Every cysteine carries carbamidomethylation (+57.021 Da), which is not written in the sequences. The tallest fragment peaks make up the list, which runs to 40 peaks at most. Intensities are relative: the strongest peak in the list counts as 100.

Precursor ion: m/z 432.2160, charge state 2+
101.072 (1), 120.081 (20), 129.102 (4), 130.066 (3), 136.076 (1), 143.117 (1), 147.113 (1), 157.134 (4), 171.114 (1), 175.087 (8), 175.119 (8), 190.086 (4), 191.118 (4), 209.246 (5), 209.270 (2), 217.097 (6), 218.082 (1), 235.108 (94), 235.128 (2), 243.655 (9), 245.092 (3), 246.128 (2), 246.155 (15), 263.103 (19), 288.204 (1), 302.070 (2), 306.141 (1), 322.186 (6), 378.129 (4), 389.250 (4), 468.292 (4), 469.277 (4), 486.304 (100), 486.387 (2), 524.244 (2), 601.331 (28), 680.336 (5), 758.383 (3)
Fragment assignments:
- 175.119: y1 +R
- 288.204: y2 +L
- 389.250: y3 +T
- 486.304: y4 +P
- 243.655: y4 2+
- 601.331: y5 +D
- 263.103: b2 +DF
- 378.129: b3 +D
- 468.292: y4-H2O
- 469.277: y4-NH3
- 245.092: b2-H2O
- 235.108: a2
- 120.081: imm F
Assignment: DFDPTLR (secure)
Elemental formula: C38H58N10O13
Share of listed intensity explained: 78%
Source protein: 3-oxoacyl-[acyl-carrier-protein] synthase 2 (BSQ49_03615, A0A3S6QND6)
Location: 54-60
Species: Liquorilactobacillus hordei
Precursor neutral mass: 862.417 Da
Order not fixed by the main ion series: D1-F2

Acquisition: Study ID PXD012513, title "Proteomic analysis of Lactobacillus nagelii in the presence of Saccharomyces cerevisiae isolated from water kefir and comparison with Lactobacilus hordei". Experimental condition: organism: Liquorilactobacillus hordei; strain: TMW 1.1822; material: whole culture cells; treatment: none (single culture); time: 10 hour; medium: water kefir medium. Peptides were produced with trypsin as the protease. Data were collected with HCD fragmentation on Q Exactive HF.